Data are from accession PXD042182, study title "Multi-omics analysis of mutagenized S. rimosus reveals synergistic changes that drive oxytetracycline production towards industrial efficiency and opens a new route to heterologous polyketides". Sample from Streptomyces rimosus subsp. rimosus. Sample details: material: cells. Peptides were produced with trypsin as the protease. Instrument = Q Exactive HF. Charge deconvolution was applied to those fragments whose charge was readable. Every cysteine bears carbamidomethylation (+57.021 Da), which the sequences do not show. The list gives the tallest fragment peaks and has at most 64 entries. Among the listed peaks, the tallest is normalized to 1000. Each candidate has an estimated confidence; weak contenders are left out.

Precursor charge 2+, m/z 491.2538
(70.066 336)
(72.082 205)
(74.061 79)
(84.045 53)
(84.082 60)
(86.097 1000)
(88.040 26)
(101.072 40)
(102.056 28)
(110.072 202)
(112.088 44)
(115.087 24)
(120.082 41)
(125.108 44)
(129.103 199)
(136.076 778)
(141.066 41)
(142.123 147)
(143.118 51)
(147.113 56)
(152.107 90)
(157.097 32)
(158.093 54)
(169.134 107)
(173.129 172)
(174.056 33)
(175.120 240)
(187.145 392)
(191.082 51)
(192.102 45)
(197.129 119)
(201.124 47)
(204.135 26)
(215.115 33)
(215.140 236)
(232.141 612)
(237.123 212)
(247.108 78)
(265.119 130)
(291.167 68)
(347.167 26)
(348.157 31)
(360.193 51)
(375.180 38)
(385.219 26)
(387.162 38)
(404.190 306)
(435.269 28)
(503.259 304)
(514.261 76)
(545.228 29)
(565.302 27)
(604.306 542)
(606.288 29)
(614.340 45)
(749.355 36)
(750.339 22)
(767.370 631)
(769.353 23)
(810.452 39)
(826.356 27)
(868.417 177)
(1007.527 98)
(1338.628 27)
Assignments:
175.120 y1 +R
232.141 y2 +G
347.167 y3 +D
404.190 y4 +G
503.259 y5 +V
604.306 y6 +T
767.370 y7 +Y
868.417 y8 +T
215.140 b2 +LT
158.093 y1-NH3
215.115 y2-NH3
387.162 y4-NH3
749.355 y7-H2O
750.339 y7-NH3
375.180 y7-H2O++
197.129 b2-H2O
360.193 b3-H2O
187.145 a2
129.103 int(VG-CO)
157.097 int(VG)
173.129 int(TV-CO)
201.124 int(TV)
237.123 int(TY-CO)
247.108 int(TY-H2O)
265.119 int(TY)
72.082 imm V
74.061 imm T
86.097 imm L/I
88.040 imm D
112.088 imm R-NH3
136.076 imm Y
Putative peptide: LTYTVGDGR - 0.99
Modifications: none
Chemical formula: C42H68N12O15
Theoretical neutral mass: 980.4927 Da
Mass error: +0.3 ppm
Explained intensity: 77%
Cleavages seen: 8 of 8
Protein match: Major membrane protein I (mmpI2, A0ABY3YUV1)
Residues: 66-74
Species: Streptomyces rimosus
Precursor neutral mass: 980.493 Da
Order not fixed by the main ion series: none